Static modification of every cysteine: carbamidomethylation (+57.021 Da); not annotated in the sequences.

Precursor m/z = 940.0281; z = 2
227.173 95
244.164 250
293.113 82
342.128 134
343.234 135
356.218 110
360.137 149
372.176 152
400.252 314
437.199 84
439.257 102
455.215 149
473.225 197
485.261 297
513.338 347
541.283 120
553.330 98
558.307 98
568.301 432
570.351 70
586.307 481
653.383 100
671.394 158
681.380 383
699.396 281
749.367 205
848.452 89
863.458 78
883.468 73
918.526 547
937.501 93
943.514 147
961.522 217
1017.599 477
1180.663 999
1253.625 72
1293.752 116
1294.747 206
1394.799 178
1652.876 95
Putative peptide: ILEETLYVYELLGVPK (very high, 99%)
Modifications: none
Chemical formula: C90H143N17O26
Calculated mass: 1878.0390 Da
Intensity explained: 81%
Bond coverage: 12 of 15
Source protein: Dihydroxyacetone phosphate acyltransferase (GNPAT, O15228)
Residues: 287-302
Taxon: Homo sapiens
Peak assignments: 244.164: y2, 343.234: y3, 400.252: y4, 513.338: y5, 918.526: y8, 1017.599: y9, 1180.663: y10, 1293.752: y11, 1394.799: y12, 1652.876: y14, 227.173: b2, 356.218: b3, 485.261: b4, 586.307: b5, 699.396: b6, 961.522: b8, 1253.625: b10, 568.301: b5-H2O, 681.380: b6-H2O, 943.514: b8-H2O, 671.394: a6, 293.113: internal YE, 342.128: internal EET-H2O, 360.137: internal EET, 372.176: internal LEE, 473.225: internal LEET

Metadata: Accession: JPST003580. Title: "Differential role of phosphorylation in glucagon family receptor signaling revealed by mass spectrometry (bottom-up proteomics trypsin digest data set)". Organism of origin: Homo sapiens. Conditions of this sample: strain: FreeStyle 293-F; material: cells; treatment: biotinylated GCGR agonist; dose: 1 µM; time: 10 min. Protein cleavage by trypsin.